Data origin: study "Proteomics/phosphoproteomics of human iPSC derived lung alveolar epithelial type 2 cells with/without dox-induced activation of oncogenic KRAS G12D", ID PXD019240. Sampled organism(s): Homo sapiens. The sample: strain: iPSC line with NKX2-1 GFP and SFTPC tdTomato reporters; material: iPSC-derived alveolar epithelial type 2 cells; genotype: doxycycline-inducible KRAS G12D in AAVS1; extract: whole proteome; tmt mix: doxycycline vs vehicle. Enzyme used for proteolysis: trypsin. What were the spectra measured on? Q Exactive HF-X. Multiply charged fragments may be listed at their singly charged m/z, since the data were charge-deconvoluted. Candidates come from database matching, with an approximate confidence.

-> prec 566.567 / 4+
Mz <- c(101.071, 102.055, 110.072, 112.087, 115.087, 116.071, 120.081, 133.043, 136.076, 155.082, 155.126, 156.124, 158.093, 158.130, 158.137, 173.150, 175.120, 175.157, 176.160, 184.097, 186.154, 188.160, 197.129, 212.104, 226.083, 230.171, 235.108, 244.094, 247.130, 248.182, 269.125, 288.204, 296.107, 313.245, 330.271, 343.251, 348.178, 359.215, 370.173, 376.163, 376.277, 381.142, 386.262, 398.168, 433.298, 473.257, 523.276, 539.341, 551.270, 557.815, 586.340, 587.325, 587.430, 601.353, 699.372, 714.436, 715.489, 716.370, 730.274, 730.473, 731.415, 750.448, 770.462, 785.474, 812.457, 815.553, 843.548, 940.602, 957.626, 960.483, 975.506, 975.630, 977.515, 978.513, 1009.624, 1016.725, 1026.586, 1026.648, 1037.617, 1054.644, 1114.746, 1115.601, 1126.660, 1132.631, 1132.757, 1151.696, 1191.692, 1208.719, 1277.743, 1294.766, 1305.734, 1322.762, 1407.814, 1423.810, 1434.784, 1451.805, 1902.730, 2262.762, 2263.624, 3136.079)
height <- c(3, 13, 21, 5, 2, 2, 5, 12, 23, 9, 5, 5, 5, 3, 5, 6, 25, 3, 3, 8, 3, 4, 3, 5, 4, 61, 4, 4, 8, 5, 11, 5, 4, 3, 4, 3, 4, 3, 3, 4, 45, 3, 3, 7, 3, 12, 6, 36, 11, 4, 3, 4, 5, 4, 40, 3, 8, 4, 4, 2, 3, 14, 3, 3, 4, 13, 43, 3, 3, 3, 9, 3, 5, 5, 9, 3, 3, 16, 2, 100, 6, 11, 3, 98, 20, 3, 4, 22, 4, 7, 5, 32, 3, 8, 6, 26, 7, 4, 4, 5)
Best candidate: [TMT6plex]-K[TMT6plex]QQPNPGNELC[Carbamidomethyl]YK[TMT6plex]
Assignment confidence: 0.99
Close rivals: none
Chemical formula: C91[13C]12H166N23[15N]3O28S | Calculated monoisotopic mass: 2262.2399 Da | Bond coverage: 12 of 12 | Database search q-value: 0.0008 | From protein: Tubulin--tyrosine ligase-like protein 12 (TTLL12, Q14166) | Location: 88-100 | Organism: Homo sapiens | Order not fixed by the main ion series: none
Peak annotations: y1 = 376.277, y2 = 539.341, y3 = 699.372, y4 = 812.457, b1 = 587.430, b2 = 715.489, b3 = 843.548, b4 = 940.602, b5 = 1054.644, b6 = 1151.696, b7 = 1208.719, b8 = 1322.762, b9 = 1451.805, b5-NH3 = 1037.617, b7-NH3 = 1191.692, b8-NH3 = 1305.734, b9-NH3 = 1434.784, a3 = 815.553, a5 = 1026.648, a8 = 1294.766, a9 = 1423.810, int(PG) = 155.082, int(PN) = 212.104, int(NE-H2O) = 226.083, int(NE) = 244.094, int(NPG) = 269.125, int(PGNE) = 398.168, imm(Q) = 101.071, imm(E) = 102.055, imm(C(cam)) = 133.043, imm(Y) = 136.076, whole tag = 230.171